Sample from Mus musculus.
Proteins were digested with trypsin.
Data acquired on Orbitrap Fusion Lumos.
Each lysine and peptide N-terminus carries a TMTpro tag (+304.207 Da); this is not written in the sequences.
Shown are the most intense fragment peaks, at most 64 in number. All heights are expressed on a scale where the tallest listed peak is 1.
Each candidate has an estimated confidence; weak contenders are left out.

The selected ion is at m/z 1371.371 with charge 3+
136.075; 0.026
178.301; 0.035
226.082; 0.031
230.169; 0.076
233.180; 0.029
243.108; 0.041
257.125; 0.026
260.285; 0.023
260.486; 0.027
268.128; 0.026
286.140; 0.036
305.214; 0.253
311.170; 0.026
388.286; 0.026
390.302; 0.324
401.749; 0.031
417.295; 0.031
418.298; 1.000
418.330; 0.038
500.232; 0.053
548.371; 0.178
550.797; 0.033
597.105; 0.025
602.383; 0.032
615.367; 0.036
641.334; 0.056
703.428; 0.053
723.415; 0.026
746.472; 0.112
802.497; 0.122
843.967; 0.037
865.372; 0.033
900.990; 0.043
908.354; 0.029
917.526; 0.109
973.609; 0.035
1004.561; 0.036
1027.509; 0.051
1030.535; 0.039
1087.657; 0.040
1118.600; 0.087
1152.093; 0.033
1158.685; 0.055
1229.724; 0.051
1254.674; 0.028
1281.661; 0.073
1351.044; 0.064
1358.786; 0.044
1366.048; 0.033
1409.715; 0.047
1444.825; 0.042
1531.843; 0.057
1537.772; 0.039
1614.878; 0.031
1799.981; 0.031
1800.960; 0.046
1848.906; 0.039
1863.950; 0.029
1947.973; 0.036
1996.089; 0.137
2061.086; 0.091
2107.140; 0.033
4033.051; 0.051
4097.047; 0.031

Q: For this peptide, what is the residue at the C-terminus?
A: The residue is lysine (K).

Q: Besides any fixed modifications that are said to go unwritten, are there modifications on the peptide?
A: Yes, the peptide bears oxidation on M21.

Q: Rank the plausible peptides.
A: IPSTVDSNYQQSSVNQPVNAM[+15.9949]SSQAANARPTPK
Estimated confidence: confident, 99%
Could also be: none

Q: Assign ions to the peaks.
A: 136.075 imm Y; 243.108 internal NQ; 257.125 internal QQ; 268.128 internal PST-H2O; 286.140 internal PST; 305.214 intact tag; 311.170 internal PVN; 390.302 a(1); 418.298 b(1); 500.232 internal PSTVD; 548.371 y(2); 602.383 b(3); 615.367 y(9)^2; 703.428 b(4); 746.472 y(4); 802.497 b(5); 917.526 b(6); 973.609 y(6); 1004.561 b(7); 1030.535 y(17)^2; 1087.657 y(7); 1118.600 b(8); 1158.685 y(8); 1229.724 y(9); 1281.661 b(9); 1409.715 b(10); 1444.825 y(11); 1531.843 y(12); 1537.772 b(11); 1614.878 y(13)-CH4SO; 1863.950 y(15); 1996.089 y(17)-CH4SO

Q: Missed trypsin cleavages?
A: Missed cleavages: none.

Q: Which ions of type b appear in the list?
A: b1, b3, b4, b5, b6, b7, b8, b9, b10 and b11.